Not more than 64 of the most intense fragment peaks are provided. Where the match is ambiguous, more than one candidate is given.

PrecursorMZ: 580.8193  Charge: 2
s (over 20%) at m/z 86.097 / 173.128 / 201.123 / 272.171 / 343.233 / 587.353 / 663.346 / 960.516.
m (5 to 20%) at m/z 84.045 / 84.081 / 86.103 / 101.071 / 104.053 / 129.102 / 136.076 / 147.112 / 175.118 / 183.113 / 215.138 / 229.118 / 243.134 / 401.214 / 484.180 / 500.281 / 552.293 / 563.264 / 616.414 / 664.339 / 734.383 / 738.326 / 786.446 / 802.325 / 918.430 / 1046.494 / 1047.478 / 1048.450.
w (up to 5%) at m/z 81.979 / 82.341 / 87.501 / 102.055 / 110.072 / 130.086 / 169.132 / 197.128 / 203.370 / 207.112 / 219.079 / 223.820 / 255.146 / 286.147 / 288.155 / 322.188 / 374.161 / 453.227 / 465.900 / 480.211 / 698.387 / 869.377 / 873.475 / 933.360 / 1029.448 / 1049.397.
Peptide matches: {"TVSSAQPFPVK": 0.99}
Mods: none
Chemical formula: C53H85N13O16
Calculated monoisotopic mass: 1159.6237 Da
Precursor error: +0.3 ppm
Share of listed intensity explained: 40%
Bonds covered: 6 of 10
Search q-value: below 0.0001
From protein: Diacylglycerol kinase (BATR1942_10310, A0ABN3ZDK4)
Residues: 169-179
Protein's organism: Bacillus atrophaeus
Measured neutral mass: 1159.624 Da
Matched peaks:
imm. Q-17: 84.045
imm. K-17: 84.081
imm. Q: 101.071
y1-18: 129.102
y1-17: 130.086
y1: 147.112
a2: 173.128
b2-18: 183.113
b2: 201.123
b3: 288.155
y3: 343.233
y5: 587.353
y6-17: 698.387
y7: 786.446
y8: 873.475
y9: 960.516

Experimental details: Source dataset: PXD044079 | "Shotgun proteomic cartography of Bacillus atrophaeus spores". Taxonomy: Bacillus atrophaeus ATCC 9372. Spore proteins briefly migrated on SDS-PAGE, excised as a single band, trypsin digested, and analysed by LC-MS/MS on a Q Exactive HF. Digestion protease: trypsin. Note that the instrument was Q Exactive HF.